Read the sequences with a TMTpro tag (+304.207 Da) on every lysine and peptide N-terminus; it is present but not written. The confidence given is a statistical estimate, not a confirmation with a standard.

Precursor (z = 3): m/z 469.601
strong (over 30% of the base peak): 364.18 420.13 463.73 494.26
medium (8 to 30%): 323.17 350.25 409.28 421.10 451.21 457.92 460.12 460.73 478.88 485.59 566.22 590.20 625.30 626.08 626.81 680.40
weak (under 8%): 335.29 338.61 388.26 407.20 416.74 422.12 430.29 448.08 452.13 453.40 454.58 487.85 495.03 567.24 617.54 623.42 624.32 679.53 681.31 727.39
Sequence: DLGHNDK
Reliability: very strong
Molecular formula: C48[13C]14H101N13[15N]4O19 | Bond coverage: 5 of 6 | Protein match: Transducin-like enhancer protein 3 (Tle3, Q08122) | Precursor neutral mass: 1405.781 Da
What each peak is: 364.18: b4++; 409.28: y4++; 420.13: b1+; 451.21: y1+; 452.13: y1+ iso1; 463.73: p-H2O+++; 478.88: b6++; 494.26: y6++; 566.22: y2+; 567.24: y2+ iso1; 590.20: b3+; 680.40: y3+; 681.31: y3+ iso1; 727.39: b4+

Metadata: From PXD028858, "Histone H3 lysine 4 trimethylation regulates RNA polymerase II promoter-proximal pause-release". This sample is of Mus musculus origin. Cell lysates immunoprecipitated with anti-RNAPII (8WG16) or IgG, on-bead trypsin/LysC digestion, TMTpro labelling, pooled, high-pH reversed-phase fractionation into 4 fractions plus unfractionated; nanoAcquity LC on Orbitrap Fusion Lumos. The sample: strain: E14 embryonic stem cells, DPY30-mAID; material: cells; extract: immunoprecipitate; mixed conditions: vehicle (DMSO) 0 h and auxin 8 h; anti-RNA polymerase II and IgG control pull-downs. The peptides result from digestion with trypsin. Note that the data were acquired on Orbitrap Fusion Lumos with CID fragmentation. MS2 resolution: low (0.5 m/z tolerance).